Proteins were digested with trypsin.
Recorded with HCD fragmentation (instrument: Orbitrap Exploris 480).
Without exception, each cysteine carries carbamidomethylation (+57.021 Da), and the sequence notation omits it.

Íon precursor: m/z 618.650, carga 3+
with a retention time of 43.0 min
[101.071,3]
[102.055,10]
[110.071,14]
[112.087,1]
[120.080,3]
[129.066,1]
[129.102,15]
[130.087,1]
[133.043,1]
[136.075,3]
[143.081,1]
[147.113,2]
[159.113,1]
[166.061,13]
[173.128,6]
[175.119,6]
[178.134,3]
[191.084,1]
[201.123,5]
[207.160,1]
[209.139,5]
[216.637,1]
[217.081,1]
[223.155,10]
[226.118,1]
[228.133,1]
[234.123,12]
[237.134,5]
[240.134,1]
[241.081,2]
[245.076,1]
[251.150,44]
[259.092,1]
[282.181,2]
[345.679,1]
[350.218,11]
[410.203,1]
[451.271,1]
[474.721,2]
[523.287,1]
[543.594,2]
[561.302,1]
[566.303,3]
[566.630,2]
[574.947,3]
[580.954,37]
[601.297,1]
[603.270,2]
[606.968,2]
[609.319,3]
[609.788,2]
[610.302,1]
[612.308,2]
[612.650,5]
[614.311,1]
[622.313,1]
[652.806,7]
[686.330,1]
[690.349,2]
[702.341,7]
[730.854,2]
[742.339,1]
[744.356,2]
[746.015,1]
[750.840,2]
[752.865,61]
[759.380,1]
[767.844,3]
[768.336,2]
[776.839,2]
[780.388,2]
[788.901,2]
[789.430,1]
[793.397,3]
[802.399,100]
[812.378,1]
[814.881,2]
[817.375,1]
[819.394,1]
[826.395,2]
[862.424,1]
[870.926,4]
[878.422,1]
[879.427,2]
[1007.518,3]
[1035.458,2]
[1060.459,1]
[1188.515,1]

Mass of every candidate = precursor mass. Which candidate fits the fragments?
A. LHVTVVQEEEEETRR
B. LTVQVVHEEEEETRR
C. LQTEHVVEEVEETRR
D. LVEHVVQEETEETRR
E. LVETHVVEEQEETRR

Final answer: A, LHVTVVQEEEEETRR. Matched b and y ions: 15 for A, 9 for B, 7 for C, 7 for D and 6 for E.

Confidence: very high, 99%
Interpreted peaks:
101.071: immonium Q
102.055: immonium E
110.071: immonium H
112.087: immonium R-17
173.128: int(VT-28)
175.119: y1
201.123: int(VT)
209.139: int(HV-28)
216.637: y3^2
223.155: a2
228.133: int(VQ)
237.134: int(HV)
241.081: int(EE-18)
251.150: b2
259.092: int(EE)
345.679: y5^2
350.218: b3
410.203: y6^2
474.721: y7^2
580.954: y14^3
603.270: y9^2
612.650: prec-18^3
652.806: y10^2
690.349: y5
702.341: y11^2
744.356: y12-17^2
752.865: y12^2
793.397: y13-18^2
802.399: y13^2
819.394: y6
870.926: y14^2
1060.459: y8-17
1188.515: y9-17